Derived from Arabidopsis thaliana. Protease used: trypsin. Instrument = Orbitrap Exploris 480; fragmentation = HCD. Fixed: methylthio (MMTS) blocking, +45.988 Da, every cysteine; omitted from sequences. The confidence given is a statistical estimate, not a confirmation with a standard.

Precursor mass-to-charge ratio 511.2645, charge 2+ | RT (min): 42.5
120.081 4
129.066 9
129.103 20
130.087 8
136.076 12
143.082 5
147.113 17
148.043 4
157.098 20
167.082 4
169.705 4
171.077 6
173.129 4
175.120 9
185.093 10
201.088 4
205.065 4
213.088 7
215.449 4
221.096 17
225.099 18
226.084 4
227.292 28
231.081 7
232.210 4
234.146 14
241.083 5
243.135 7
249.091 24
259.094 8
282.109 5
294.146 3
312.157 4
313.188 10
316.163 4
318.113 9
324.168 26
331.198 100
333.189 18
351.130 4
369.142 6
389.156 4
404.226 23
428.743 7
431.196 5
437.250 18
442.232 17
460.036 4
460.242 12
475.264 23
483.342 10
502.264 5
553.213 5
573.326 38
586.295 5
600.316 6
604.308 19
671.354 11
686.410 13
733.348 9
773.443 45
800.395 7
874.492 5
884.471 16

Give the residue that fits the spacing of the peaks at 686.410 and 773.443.
The spacing comes out at 87.033. That corresponds to serine (S), residue mass 87.032.

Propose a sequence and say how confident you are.
M(ox)TSILEPSK
Estimated confidence: almost certain
Not ruled out: n/a

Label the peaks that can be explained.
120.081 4 unassigned
129.066 9 unassigned
129.103 20 y1-18
130.087 8 y1-17
136.076 12 unassigned
143.082 5 unassigned
147.113 17 y1
148.043 4 unassigned
157.098 20 unassigned
167.082 4 unassigned
169.705 4 unassigned
171.077 6 unassigned
173.129 4 unassigned
175.120 9 unassigned
185.093 10 b2-64
201.088 4 unassigned
205.065 4 unassigned
213.088 7 unassigned
215.449 4 unassigned
221.096 17 a2
225.099 18 unassigned
226.084 4 unassigned
227.292 28 unassigned
231.081 7 b2-18
232.210 4 unassigned
234.146 14 y2
241.083 5 unassigned
243.135 7 int LE
249.091 24 b2
259.094 8 unassigned
282.109 5 unassigned
294.146 3 unassigned
312.157 4 unassigned
313.188 10 y3-18
316.163 4 unassigned
318.113 9 b3-18
324.168 26 unassigned
331.198 100 y3
333.189 18 unassigned
351.130 4 unassigned
369.142 6 unassigned
389.156 4 unassigned
404.226 23 unassigned
428.743 7 y8-18^2
431.196 5 b4-18
437.250 18 unassigned
442.232 17 y4-18
460.036 4 unassigned
460.242 12 y4
475.264 23 unassigned
483.342 10 unassigned
502.264 5 precursor-18^2
553.213 5 unassigned
573.326 38 y5
586.295 5 unassigned
600.316 6 unassigned
604.308 19 unassigned
671.354 11 unassigned
686.410 13 y6
733.348 9 unassigned
773.443 45 y7
800.395 7 unassigned
874.492 5 y8
884.471 16 unassigned